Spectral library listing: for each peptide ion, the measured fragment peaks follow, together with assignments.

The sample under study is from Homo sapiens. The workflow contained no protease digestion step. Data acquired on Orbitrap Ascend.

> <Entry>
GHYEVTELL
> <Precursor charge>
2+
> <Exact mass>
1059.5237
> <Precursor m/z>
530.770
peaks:
1059.493(1.000)
816.354(0.519) (b7)
798.340(0.358) (b7-H2O)
929.438(0.192) (b8)
120.081(0.183)
187.108(0.153)
669.301(0.150) (b6-H2O)
135.034(0.119)
586.261(0.118) (b5)
245.186(0.109) (y2)
132.102(0.105) (y1)
487.194(0.102) (b4)
687.308(0.100) (b6)
133.086(0.081)
136.076(0.066) (imm(Y))
215.139(0.062)
201.124(0.060) (VT internal)
699.273(0.058)
706.848(0.055)
195.088(0.055) (b2)
826.434(0.054)
738.286(0.054)
267.133(0.052)
358.150(0.051) (b3)
324.064(0.046)
195.123(0.045)
283.175(0.041)
211.847(0.040)
166.087(0.040)
262.726(0.038)
212.592(0.038)
110.400(0.036)
160.382(0.032)
$$$$
Match probability: 0.99

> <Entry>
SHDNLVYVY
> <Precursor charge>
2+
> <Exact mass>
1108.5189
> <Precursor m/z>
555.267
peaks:
666.323(1.000) (b6)
829.384(0.835) (b7)
136.076(0.750) (imm(Y))
567.252(0.423) (b5)
182.081(0.406) (y1)
679.387(0.317)
1039.555(0.307)
1109.595(0.280)
490.741(0.267)
928.458(0.250) (b8)
165.055(0.241)
235.145(0.193)
814.450(0.187)
281.150(0.185) (y2)
852.412(0.164)
942.508(0.157)
678.384(0.134)
120.081(0.130)
811.373(0.123) (b7-H2O)
638.336(0.120)
454.169(0.104) (b4)
426.710(0.102)
136.062(0.093)
879.504(0.091)
911.437(0.086)
242.151(0.082)
135.035(0.080)
651.387(0.073)
119.049(0.071)
159.092(0.070)
1110.455(0.070)
201.124(0.068)
813.362(0.068)
649.302(0.066)
435.224(0.066)
197.129(0.065)
185.092(0.065)
867.429(0.065) (y7-H2O)
215.139(0.063)
824.422(0.060)
$$$$
Match probability: 0.99

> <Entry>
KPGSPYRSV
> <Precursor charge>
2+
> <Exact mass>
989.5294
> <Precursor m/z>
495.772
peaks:
990.537(1.000) (precursor)
862.442(0.536) (y8)
972.528(0.162)
765.388(0.151) (y7)
772.357(0.146)
472.252(0.104)
120.081(0.087)
891.468(0.067)
621.337(0.066) (y5)
657.332(0.063)
191.118(0.057)
843.396(0.053)
129.102(0.046)
708.368(0.038) (y6)
226.155(0.024) (b2)
806.395(0.023)
242.113(0.022) (PGS internal)
763.375(0.017)
175.119(0.017)
344.695(0.017)
688.384(0.016)
219.113(0.016)
387.217(0.015)
398.203(0.014)
136.076(0.014) (imm(Y))
370.208(0.013) (b4)
369.225(0.012)
795.402(0.012)
209.129(0.011) (b2-NH3)
600.309(0.010)
758.425(0.010)
$$$$
Match probability: 0.99